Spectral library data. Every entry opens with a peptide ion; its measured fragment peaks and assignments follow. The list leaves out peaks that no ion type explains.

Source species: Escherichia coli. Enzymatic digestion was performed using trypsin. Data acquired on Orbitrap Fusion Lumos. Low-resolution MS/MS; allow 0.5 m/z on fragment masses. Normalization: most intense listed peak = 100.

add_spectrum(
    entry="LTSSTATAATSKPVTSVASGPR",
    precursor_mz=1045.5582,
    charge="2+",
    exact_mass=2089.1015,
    msms={
    197.1: (21, "b2-H2O"),
    215.1: (17, "b2"),
    272.1: (12, "y2"),
    312.1: (11, "y3-NH3"),
    329.2: (23, "y3"),
    416.1: (12, "y4"),
    472.1: (11, "b5-H2O"),
    673.3: (18, "y7"),
    774.4: (31, "y8"),
    873.6: (10, "y9"),
    970.4: (100, "y10"),
    971.4: (28, "y10 M+1"),
    1185.6: (41, "y12"),
    1286.7: (56, "y13"),
    1287.6: (27, "y13 M+1"),
    1357.7: (95, "y14"),
    1428.7: (51, "y15"),
    1429.6: (15, "y15 M+1"),
    1529.8: (27, "y16"),
    1530.7: (20, "y16 M+1"),
    1600.7: (31, "y17")
}
)
How sure: confident

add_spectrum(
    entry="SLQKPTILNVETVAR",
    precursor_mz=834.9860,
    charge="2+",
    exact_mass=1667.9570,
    msms={
    158.1: (11, "y1-NH3"),
    173.2: (71, "a2"),
    175.1: (47, "y1"),
    183.1: (10, "b2-H2O"),
    201.2: (23, "b2"),
    229.2: (13, "y2-NH3"),
    312.2: (18, "b3-NH3"),
    345.1: (12, "y3"),
    446.2: (12, "y4"),
    771.4: (17, "y7-NH3"),
    788.3: (13, "y7"),
    901.4: (18, "y8"),
    1194.6: (12, "y11-H2O"),
    1212.7: (100, "y11"),
    1213.6: (82, "y11 M+1")
}
)
How sure: confident